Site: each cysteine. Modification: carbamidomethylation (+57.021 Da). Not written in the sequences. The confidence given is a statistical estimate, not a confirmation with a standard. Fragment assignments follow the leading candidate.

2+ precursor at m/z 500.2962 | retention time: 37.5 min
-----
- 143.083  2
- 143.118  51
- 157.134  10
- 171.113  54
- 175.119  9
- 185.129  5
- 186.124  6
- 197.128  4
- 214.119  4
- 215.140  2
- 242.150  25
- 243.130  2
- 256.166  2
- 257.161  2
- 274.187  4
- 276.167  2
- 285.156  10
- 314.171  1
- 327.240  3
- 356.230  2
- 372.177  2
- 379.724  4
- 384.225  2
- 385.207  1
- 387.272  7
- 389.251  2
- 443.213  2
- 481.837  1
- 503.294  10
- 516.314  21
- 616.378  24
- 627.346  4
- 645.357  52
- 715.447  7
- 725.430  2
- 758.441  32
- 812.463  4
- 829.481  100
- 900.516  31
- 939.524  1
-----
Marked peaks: 143.12 (a2+) | 171.11 (b2+) | 175.12 (y1+) | 186.12 (int VN-CO) | 197.13 (int LT-H2O) | 214.12 (int VN) | 215.14 (int LT) | 257.16 (a3+) | 276.17 (y2+) | 285.16 (b3+) | 356.23 (a4+) | 384.23 (b4+) | 389.25 (y3+) | 503.29 (y4+) | 616.38 (y5+) | 715.45 (y6+) | 812.46 (y7-NH3+)
Best candidate: AVNVLNLTR [high, 90%]
Mods: none
Calculated mass: 998.5873 Da
Precursor mass error: -9.4 ppm
Intensity explained: 38%

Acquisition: Which fragmentation method? HCD. The peptides are synthetic standards.